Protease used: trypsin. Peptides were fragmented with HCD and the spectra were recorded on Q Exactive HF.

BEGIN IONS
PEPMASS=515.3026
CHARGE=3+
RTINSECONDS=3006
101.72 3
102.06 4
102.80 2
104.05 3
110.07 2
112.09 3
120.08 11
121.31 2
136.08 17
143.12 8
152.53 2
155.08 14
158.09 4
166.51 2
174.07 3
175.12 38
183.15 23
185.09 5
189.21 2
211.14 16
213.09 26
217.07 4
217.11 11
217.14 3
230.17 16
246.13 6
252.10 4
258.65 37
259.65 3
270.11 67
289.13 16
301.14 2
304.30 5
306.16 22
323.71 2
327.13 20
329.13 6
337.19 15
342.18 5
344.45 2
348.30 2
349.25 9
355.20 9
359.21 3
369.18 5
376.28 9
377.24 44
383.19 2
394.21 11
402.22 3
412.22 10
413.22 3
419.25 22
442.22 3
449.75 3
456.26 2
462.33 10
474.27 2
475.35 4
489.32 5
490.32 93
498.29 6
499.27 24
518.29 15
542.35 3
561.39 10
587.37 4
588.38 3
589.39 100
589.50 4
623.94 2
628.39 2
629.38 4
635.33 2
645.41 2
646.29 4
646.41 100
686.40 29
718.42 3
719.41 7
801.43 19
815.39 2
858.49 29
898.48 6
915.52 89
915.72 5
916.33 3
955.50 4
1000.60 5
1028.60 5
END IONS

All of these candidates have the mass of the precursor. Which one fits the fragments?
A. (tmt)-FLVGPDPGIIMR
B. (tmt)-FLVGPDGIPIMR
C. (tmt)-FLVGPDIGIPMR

It is B, (tmt)-FLVGPDGIPIMR. Matching the b and y ions to the spectrum gives 13 for A, 17 for B and 14 for C.

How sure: 99%
Ions assigned: 175.12 = y1 | 306.16 = y2 | 419.25 = y3 | 258.65 = y4^2 | 629.38 = y5 | 686.40 = y6 | 801.43 = y7 | 898.48 = y8 | 449.75 = y8^2 | 955.50 = y9 | 377.24 = b1 | 490.32 = b2 | 589.39 = b3 | 646.41 = b4 | 858.49 = b6 | 915.52 = b7 | 1028.60 = b8 | 158.09 = y1-NH3 | 289.13 = y2-NH3 | 402.22 = y3-NH3 | 498.29 = y4-H2O | 499.27 = y4-NH3 | 349.25 = a1 | 462.33 = a2 | 561.39 = a3 | 1000.60 = a8 | 155.08 = internal GP | 183.15 = internal IP-CO | 185.09 = internal PD-CO | 211.14 = internal IP | 213.09 = internal PD | 270.11 = internal GPD | 327.13 = internal GPDG | 342.18 = internal PIM | 369.18 = internal VGPD | 383.19 = internal PDGI | 104.05 = immonium M | 112.09 = immonium R-NH3 | 120.08 = immonium F | 230.17 = cleaved tag